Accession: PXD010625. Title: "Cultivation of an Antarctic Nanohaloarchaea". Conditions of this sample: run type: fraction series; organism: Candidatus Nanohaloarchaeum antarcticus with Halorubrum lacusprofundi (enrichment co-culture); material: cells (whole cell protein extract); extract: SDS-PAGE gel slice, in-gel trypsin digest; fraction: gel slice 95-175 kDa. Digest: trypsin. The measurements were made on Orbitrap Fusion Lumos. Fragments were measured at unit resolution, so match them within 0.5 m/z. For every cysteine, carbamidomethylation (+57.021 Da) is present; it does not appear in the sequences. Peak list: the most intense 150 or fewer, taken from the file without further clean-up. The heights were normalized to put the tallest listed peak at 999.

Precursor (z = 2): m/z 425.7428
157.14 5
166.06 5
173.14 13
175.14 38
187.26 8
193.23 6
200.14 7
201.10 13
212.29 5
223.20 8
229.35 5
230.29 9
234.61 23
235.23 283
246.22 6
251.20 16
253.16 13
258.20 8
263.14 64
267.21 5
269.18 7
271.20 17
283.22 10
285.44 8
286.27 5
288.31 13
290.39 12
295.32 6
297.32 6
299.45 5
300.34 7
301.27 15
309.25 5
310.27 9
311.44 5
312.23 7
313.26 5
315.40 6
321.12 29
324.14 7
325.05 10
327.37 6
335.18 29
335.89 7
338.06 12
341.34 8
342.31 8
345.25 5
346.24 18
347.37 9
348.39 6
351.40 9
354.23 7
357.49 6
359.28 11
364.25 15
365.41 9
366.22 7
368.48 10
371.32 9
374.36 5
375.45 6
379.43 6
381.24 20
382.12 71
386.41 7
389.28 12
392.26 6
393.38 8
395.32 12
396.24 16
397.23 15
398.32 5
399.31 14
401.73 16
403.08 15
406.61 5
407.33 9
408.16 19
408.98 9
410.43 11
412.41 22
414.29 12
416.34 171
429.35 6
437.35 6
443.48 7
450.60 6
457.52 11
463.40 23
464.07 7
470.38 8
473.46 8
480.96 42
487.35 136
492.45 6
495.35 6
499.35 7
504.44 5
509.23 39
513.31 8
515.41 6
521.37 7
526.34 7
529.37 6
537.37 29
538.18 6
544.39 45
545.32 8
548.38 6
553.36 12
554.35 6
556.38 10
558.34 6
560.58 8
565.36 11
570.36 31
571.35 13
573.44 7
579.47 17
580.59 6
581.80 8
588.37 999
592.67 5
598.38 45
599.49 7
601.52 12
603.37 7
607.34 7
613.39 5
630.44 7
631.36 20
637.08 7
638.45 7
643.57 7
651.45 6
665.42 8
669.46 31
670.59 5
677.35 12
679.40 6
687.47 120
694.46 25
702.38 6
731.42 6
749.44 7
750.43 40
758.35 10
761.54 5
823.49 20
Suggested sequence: YVTAGALR (99%)
PTMs: none
Chemical formula: C38H63N11O11
Theoretical neutral mass: 849.4709 Da
Mass error: +0.2 ppm
Intensity explained: 55%
Bonds covered: 5 of 7
Observed mass: 849.471 Da
Fragment matches:
  175.14 y(1)
  235.23 a(2)
  263.14 b(2)
  416.34 y(4)
  487.35 y(5)
  570.36 y(6)-H2O
  571.35 y(6)-H2O iso1
  588.37 y(6)
  669.46 y(7)-H2O
  670.59 y(7)-H2O iso1
  687.47 y(7)